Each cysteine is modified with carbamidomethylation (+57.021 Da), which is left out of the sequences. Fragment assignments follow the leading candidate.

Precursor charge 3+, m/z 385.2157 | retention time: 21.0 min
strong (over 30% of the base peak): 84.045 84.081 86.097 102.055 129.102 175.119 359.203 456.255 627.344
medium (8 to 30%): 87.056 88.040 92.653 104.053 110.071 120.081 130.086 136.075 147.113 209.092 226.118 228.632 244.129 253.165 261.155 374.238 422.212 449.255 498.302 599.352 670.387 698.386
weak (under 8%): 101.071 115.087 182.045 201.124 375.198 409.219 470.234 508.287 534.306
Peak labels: 175.119: y1 +R, 359.203: y3 +PS, 456.255: y4 +P, 228.632: y4^2+, 498.302: b4, 627.344: b5 +E, 698.386: b6 +A, 253.165: b2-17, 599.352: a5, 670.387: a6, 84.045: E-18 immonium, 86.097: L/I immonium, 102.055: E immonium
Proposed peptide: LRVEEAPPSR - 0.99
Monoisotopic mass: 1152.6251 Da
Precursor mass error: +0.1 ppm
Cleavages seen: 5 of 9
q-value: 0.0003
Protein: Polypyrimidine tract binding protein 2b (PTBP2, A0A671X158)
Position in protein: 34-43
Protein's organism: Sparus aurata
Observed mass: 1152.625 Da

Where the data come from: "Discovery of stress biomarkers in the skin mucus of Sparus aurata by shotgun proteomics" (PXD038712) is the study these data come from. Origin (species): Sparus aurata. Conditions of this sample: material: skin mucus; treatment: hypoxia. Peptides were produced with trypsin as the protease. Data were collected on Q Exactive.